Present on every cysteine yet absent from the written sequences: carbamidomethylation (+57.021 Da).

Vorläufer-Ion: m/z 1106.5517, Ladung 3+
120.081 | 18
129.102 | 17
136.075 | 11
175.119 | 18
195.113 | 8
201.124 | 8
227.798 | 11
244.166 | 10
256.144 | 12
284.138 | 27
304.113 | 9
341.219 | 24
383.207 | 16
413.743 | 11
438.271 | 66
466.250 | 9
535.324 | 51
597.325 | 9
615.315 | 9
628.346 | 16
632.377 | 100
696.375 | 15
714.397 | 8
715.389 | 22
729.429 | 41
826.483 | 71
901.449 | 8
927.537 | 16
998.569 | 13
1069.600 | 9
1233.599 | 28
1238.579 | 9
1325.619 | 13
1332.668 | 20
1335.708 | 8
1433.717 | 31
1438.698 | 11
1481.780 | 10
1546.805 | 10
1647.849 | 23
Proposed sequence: VMTTLSVLLGVDLGSMDEEEEAATPPPPPPPK, 0.90
Modified residues: none; Mass error: -3.8 ppm; Explained intensity: 55%; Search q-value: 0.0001; From protein: Stress-induced-phosphoprotein 1 (Stip1, Q60864); Residues: 175-206; Taxon: Mus musculus; Precursor neutral mass: 3316.633 Da; Order taken from the database: V1-E21, P31-K32
Peak labels: 129.102 = y1-H2O; 195.113 = internal-PP; 201.124 = internal-LS; 244.166 = y2; 341.219 = y3; 413.743 = y8 2+; 438.271 = y4; 535.324 = y5; 615.315 = b6-H2O; 632.377 = y6; 729.429 = y7; 826.483 = y8; 927.537 = y9; 998.569 = y10; 1069.600 = y11

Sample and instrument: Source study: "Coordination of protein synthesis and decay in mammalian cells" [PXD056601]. Organism: Mus musculus. The study asks how changes in global protein synthesis rates alter protein degradation and dilution rates in mammalian cells. It combines live-cell imaging and modelling with label-free proteomics of mouse fibroblasts (NIH/3T3) and mouse embryonic stem cells (CGR8) treated with cycloheximide or DMSO vehicle. Digestion: trypsin. Instrument: Orbitrap Exploris 480 (fragmentation by HCD).